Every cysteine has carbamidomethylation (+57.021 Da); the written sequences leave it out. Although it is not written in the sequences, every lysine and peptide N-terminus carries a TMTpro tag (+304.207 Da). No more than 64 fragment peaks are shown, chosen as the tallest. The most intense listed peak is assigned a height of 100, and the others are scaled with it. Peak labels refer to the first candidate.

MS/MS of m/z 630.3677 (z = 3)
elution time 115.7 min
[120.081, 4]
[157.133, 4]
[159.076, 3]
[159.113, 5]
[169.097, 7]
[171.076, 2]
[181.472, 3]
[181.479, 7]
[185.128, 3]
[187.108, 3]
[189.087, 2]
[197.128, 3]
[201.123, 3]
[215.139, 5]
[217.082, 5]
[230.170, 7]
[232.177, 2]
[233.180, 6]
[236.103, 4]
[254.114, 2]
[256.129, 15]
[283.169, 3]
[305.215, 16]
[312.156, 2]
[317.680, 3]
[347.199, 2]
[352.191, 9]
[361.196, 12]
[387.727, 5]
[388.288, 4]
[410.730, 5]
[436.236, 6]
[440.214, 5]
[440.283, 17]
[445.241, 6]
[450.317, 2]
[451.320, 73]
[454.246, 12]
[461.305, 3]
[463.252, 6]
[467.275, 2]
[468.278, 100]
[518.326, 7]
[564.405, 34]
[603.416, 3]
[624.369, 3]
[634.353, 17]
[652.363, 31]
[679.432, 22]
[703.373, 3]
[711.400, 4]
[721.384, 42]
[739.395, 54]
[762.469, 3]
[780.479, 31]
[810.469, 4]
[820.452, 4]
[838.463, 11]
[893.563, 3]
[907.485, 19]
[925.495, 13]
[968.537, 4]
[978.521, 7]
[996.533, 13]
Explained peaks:
y1 +K	451.320
y2 +I	564.405
y3 +D	679.432
y4 +T	780.479
y5 +I	893.563
b1 +Y	468.278
b3 +PS	652.363
b4 +S	739.395
b5 +V	838.463
b6 +S	925.495
b7 +A	996.533
y4-18	762.469
b3-18	634.353
b4-18	721.384
b5-18	820.452
b6-18	907.485
b7-18	978.521
a1	440.283
a4	711.400
a5	810.469
a7	968.537
p-18(3+)	624.369
int(AI-28)	157.133
int(SA)	159.076
int(SV-28)	159.113
int(SV-18)	169.097
int(AI)	185.128
int(SV)	187.108
int(TD-28)	189.087
int(IT-18)	197.128
int(IT)	215.139
int(TD)	217.082
cleaved tag	305.215
Putative IDs:
1) YPSSVSAITDIK | secure
Chemical formula: C73[13C]14H143N15[15N]4O26; Monoisotopic mass: 1888.0803 Da; Precursor mass error: +0.5 ppm; Intensity explained: 78%; Residues whose order the peaks leave open: P2-S3

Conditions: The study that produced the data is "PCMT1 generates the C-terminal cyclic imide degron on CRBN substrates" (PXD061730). The study covers Homo sapiens and Mus musculus. Experimental condition: run type: fraction series; material: hippocampus; tmt channels: wild type and Crbn knockout mice (4 each); fraction: 14. Enzyme: trypsin. Measured on Orbitrap Eclipse (HCD).